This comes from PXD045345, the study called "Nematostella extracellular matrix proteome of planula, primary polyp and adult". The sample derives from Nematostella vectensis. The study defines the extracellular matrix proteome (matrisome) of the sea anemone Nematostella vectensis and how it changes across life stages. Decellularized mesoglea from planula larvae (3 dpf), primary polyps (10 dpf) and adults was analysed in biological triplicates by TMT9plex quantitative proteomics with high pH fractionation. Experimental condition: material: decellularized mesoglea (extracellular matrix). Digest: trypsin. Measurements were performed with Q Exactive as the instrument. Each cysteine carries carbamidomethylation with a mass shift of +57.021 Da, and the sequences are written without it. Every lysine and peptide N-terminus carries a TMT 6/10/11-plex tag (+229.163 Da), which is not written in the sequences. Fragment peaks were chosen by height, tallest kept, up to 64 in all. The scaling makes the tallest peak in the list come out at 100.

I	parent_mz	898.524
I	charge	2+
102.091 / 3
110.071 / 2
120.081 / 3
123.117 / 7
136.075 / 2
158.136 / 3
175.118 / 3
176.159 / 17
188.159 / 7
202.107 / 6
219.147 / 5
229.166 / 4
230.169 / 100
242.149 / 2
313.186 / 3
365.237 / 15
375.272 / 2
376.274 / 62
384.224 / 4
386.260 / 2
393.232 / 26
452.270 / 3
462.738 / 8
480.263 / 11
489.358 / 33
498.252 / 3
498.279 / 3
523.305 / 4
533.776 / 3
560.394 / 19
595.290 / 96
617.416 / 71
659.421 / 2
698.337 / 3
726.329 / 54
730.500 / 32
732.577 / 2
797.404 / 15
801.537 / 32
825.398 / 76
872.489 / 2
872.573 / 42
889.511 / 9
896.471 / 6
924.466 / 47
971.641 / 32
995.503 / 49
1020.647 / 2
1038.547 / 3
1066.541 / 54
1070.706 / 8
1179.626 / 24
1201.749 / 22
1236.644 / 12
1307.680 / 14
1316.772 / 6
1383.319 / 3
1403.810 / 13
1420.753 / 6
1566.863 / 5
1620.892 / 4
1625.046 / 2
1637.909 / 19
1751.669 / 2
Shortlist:
1) YSDMVVAAIGALK (confidence 99%)
Monoisotopic mass: 1795.0319 Da; Matched intensity: 88%; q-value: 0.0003; Observed mass: 1795.033 Da
Assigned peaks:
- y1, 376.274
- y2, 489.358
- y3, 560.394
- y4, 617.416
- y5, 730.500
- y6, 801.537
- y7, 872.573
- y8, 971.641
- y9, 1070.706
- y10, 1201.749
- y11, 1316.772
- y12, 1403.810
- b1, 393.232
- b2, 480.263
- b3, 595.290
- b4, 726.329
- b5, 825.398
- b6, 924.466
- b7, 995.503
- b8, 1066.541
- b9, 1179.626
- b10, 1236.644
- b11, 1307.680
- b12, 1420.753
- a1, 365.237
- a2, 452.270
- a4, 698.337
- a5, 797.404
- a6, 896.471
- a8, 1038.547
- prec-H2O(2+), 889.511
- int VAA, 242.149
- int AAIG, 313.186
- immonium Y, 136.075
- whole tag, 230.169